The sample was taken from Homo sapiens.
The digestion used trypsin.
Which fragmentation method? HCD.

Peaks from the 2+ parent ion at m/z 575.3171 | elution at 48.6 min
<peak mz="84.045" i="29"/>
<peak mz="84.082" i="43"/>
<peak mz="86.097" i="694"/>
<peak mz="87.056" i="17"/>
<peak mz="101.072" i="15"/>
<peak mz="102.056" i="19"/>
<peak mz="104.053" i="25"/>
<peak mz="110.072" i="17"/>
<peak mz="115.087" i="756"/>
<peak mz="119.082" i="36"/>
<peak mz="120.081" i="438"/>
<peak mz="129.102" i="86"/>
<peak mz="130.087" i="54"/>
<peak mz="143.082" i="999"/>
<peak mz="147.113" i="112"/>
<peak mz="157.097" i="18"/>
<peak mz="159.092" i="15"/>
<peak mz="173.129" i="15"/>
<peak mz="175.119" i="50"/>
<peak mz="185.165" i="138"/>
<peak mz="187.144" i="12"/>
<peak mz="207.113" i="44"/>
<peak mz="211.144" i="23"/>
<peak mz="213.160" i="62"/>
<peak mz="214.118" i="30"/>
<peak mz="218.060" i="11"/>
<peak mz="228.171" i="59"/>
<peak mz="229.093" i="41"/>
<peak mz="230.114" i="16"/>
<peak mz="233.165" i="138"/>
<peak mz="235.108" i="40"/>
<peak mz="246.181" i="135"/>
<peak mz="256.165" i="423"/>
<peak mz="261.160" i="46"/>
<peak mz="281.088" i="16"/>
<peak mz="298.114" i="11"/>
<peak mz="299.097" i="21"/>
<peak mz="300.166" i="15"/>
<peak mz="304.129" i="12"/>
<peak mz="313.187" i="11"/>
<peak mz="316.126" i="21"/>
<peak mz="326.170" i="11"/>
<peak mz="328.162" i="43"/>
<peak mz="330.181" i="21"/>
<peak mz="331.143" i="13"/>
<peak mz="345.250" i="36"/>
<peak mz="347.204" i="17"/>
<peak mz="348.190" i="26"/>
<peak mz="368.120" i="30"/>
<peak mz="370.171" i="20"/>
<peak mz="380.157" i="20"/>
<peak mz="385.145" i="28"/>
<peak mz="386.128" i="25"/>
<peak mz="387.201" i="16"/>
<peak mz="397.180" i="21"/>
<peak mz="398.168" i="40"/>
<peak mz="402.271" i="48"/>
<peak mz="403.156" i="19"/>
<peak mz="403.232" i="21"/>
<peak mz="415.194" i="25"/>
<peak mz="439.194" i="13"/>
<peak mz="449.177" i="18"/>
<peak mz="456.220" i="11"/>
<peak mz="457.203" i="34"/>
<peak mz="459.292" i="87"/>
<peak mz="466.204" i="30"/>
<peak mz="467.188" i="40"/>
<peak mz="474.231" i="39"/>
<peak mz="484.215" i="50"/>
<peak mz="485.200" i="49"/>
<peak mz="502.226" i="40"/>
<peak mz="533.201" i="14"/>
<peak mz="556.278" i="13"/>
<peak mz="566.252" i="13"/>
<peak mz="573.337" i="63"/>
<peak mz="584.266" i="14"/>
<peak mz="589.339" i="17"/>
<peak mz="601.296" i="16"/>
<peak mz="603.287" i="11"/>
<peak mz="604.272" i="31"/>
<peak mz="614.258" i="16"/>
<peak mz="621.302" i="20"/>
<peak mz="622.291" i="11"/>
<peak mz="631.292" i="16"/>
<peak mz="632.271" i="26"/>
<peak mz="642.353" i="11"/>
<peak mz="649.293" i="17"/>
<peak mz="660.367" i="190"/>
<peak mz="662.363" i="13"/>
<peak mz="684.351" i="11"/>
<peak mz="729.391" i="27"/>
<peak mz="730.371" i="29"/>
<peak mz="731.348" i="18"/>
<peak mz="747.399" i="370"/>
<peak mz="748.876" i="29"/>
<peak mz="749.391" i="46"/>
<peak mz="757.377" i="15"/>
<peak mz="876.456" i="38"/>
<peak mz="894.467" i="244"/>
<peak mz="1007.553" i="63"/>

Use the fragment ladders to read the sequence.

The precursor ion (m/z 575.3171, charge 2+) has a neutral mass of 1148.620 Da.

y fragments, read from the C-terminus, starting with one water and one proton (19.018):
y1 147.113: +128.095 = K
y2 246.181: +99.068 = V
y3 345.250: +99.069 = V
y4 402.271: +57.021 = G
y5 459.292: +57.021 = G
y6 573.337: +114.045 = N
y7 660.367: +87.030 = S
y8 747.399: +87.032 = S
y9 894.467: +147.068 = F
y10 1007.553: +113.086 = L/I
From the end of the y ladder to the whole peptide (MH+): 142.07 = a mass that would fit A + A

Starting from a proton (1.007), the b series reads from the N-terminus:
b ion 143.082: +142.075 = a mass that would fit A + A
b ion 256.165: +113.083 = L/I
b ion 403.232: +147.067 = F

That gives <142.075>LFSSNGGVVK; these steps do not settle the rest. L = Leu or Ile.

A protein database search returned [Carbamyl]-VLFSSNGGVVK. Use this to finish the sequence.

Gap 142.075 -> [Carbamyl]-V (142.074)
The peptide's calculated mass is 1148.619 Da.

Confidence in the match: 99%
Fragment annotation:
84.08 → Imm-K-NH3
86.10 → Imm-L/I
87.06 → Imm-N
115.09 → a1
120.08 → Imm-F
129.10 → y1-H2O
130.09 → y1-NH3
143.08 → b1
147.11 → y1
157.10 → internal GV
207.11 → internal FS-CO
214.12 → internal GGV
228.17 → a2
229.09 → internal NGG
233.17 → internal LF-CO
235.11 → internal FS
246.18 → y2
256.17 → b2
261.16 → internal LF
313.19 → internal GGVV
316.13 → internal SNGG
328.16 → internal NGGV
330.18 → internal LFS-H2O
345.25 → y3
348.19 → internal LFS
402.27 → y4
403.23 → b3
459.29 → y5
573.34 → y6
642.35 → y7-H2O
660.37 → y7
729.39 → y8-H2O
730.37 → y8-NH3
747.40 → y8
876.46 → y9-H2O
894.47 → y9
1007.55 → y10